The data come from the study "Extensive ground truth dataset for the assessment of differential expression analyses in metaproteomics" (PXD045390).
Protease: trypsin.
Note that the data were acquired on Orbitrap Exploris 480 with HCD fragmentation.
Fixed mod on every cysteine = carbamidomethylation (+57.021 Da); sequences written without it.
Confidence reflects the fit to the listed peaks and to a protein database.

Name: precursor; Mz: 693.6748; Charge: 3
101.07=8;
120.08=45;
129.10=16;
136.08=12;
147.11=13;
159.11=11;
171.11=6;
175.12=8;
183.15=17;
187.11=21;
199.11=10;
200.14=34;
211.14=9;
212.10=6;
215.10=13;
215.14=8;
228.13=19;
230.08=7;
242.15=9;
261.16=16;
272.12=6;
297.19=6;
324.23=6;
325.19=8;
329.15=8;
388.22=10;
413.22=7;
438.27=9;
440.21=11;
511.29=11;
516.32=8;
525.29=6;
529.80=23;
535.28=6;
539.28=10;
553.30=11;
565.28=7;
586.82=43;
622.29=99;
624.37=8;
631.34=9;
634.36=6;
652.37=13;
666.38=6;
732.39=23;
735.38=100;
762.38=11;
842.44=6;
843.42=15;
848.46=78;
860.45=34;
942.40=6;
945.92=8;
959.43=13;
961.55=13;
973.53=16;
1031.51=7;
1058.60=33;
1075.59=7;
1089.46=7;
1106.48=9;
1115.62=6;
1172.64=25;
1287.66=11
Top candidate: NINAGPYDNFIQTDAAINK (prob. 0.99)
Formula: C91H139N25O31
Mass error: -2.1 ppm
Matched intensity: 30%
Bond coverage: 10 of 18
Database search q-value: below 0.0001
Observed mass: 2078.003 Da
Fragment annotation:
ion	m/z
immonium Q	101.07
immonium F	120.08
y1-H2O	129.10
immonium Y	136.08
y1	147.11
a2	200.14
b2	228.13
y2	261.16
b4	413.22
y5	516.32
y6	631.34
y7	732.39
y8-H2O	842.44
y8-NH3	843.42
y8	860.45
b9-NH3	942.40
b9	959.43
y9	973.53
b10-NH3	1089.46
b10	1106.48
Further peaks fit a co-eluting peptide: VDGGPILIGENFR, charge 2, m/z 693.87; its peaks: y1 175.12, b2 215.10, b3 272.12, b4 329.15, b6 539.28, y4 565.28, y5 622.29, b7 652.37, y6 735.38, y7 848.46, y8 961.55, y9 1058.60, y10 1115.62, y11 1172.64